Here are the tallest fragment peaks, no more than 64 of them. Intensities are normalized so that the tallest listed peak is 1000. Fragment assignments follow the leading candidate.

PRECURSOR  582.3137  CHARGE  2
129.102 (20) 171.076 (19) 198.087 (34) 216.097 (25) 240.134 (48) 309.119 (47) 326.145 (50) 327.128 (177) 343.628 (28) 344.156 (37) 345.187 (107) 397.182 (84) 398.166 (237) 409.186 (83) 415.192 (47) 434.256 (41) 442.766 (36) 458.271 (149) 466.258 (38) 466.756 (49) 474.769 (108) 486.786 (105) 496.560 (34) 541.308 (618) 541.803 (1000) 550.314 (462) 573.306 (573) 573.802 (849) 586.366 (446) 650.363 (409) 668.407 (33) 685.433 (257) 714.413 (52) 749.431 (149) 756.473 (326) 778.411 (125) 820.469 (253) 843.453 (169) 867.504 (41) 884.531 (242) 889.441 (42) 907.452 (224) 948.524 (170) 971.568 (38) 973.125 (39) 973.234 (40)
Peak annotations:
  409.186 y3
  650.363 y5
  749.431 y6
  820.469 y7
  948.524 y8
  474.769 y8²⁺
  216.097 b2
  344.156 b3
  415.192 b4
  345.187 y3-CH4SO
  458.271 y4-CH4SO
  586.366 y5-CH4SO
  685.433 y6-CH4SO
  756.473 y7-CH4SO
  884.531 y8-CH4SO
  442.766 y8-CH4SO²⁺
  466.258 y8-NH3²⁺
  198.087 b2-H2O
  326.145 b3-H2O
  327.128 b3-NH3
  397.182 b4-H2O
  398.166 b4-NH3
  550.314 p-CH4SO²⁺
  573.306 p-H2O²⁺
  573.802 p-NH3²⁺
Suggested sequence: QSQAVKLSM[Oxidation]R, secure
Molecular formula: C47H86N16O16S
Calculated mass: 1162.6128 Da
Precursor error: +0.0 ppm
Intensity explained: 66%
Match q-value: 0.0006
Protein match: Clathrin heavy chain (SS50377_14164, V6LQ88)
Protein positions: 356-365
Stretches of unproven order: Q1-S2, K6-L7, S8-R10

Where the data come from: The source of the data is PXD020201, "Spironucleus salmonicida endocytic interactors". Sample source (organism): Spironucleus salmonicida. Conditions of this sample: extract: native anti-HA co-immunoprecipitation eluate. Enzymatic digestion was performed using trypsin. Source instrument: Orbitrap Fusion Lumos.